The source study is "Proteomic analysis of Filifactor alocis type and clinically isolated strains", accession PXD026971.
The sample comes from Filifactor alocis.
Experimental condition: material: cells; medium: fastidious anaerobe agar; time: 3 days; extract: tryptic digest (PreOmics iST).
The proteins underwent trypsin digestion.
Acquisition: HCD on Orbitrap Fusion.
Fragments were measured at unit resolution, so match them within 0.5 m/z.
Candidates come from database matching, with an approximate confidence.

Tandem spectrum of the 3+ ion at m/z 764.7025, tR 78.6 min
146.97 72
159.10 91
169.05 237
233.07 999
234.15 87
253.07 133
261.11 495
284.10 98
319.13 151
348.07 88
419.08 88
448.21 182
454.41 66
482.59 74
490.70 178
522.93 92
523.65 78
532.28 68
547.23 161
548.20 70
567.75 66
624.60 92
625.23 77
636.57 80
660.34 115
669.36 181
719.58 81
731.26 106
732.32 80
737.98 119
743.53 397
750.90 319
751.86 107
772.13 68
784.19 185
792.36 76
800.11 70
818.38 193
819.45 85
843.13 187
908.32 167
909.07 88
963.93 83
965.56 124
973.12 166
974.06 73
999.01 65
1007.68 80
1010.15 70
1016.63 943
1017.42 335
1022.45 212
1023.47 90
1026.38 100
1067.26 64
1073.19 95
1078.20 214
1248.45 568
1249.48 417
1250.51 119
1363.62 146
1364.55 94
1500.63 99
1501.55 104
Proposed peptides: {"M[Oxidation]LSEMAIHDPEGFSALVETAK": "99%"}
Theoretical neutral mass: 2291.0814 Da
Mass error: +1.9 ppm
Intensity explained: 66%
Taxon: Filifactor alocis
Observed mass: 2291.086 Da
Residues the ladder does not order: A6-I7, P10-E11, T19-A20
Identified fragments: 146.97: y1+ | 233.07: a2+ | 261.11: b2+ | 319.13: y3+ | 348.07: b3+ | 448.21: y4+ | 522.93: b9++ | 547.23: y5+ | 548.20: y5+ isotope | 624.60: y12++ | 660.34: y6+ | 731.26: y7+ | 737.98: b13++ | 750.90: y14++ | 772.13: b14-H2O++ | 792.36: b7+ | 818.38: y8+ | 819.45: y8+ isotope | 843.13: y16++ | 908.32: y17++ | 963.93: y18-H2O++ | 965.56: y9+ | 973.12: y18++ | 1016.63: y19++ | 1022.45: y10+ | 1023.47: y10+ isotope | 1026.38: b9-H2O+ | 1073.19: y20++ | 1248.45: y12+ | 1249.48: y12+ isotope | 1363.62: y13+ | 1364.55: y13+ isotope | 1500.63: y14+ | 1501.55: y14+ isotope